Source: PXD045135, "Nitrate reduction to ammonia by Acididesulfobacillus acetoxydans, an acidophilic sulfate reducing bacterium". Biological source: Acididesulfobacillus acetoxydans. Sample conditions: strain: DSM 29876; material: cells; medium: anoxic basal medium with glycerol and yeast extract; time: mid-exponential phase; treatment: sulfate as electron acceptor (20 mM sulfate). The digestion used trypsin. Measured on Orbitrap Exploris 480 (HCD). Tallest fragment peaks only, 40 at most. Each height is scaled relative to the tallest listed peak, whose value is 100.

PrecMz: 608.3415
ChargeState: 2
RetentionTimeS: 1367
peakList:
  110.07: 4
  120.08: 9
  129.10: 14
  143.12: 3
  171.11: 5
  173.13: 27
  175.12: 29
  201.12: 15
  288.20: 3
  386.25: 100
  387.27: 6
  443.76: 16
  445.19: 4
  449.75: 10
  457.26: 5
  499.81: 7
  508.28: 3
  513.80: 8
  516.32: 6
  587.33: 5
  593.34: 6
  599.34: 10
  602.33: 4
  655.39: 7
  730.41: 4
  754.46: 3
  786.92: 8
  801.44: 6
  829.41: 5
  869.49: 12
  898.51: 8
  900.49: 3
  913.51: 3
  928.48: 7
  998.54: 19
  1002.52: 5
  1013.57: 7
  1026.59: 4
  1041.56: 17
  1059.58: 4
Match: SLEDVREVLR (prob. 99%)
Mods: none; Calculated monoisotopic mass: 1214.6619 Da; Cleavages seen: 7 of 9; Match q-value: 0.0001; Protein: Imidazole glycerol phosphate synthase subunit HisF (hisF, A0A8S0Y3U1); Location: 85-94; Species: Acididesulfobacillus acetoxydans; Residues whose order the peaks leave open: S1-L2, V5-R6
Explained peaks: a2 (173.13), y1 (175.12), b2 (201.12), y2 (288.20), y6++ (386.25), y3 (387.27), y7++ (443.76), b4 (445.19), y8++ (508.28), y4 (516.32), precursor-H2O++ (599.34), y5-NH3 (655.39), y6-NH3 (754.46), b7 (829.41), y7-NH3 (869.49), b8 (928.48), y8-NH3 (998.54), a9 (1013.57), b9 (1041.56)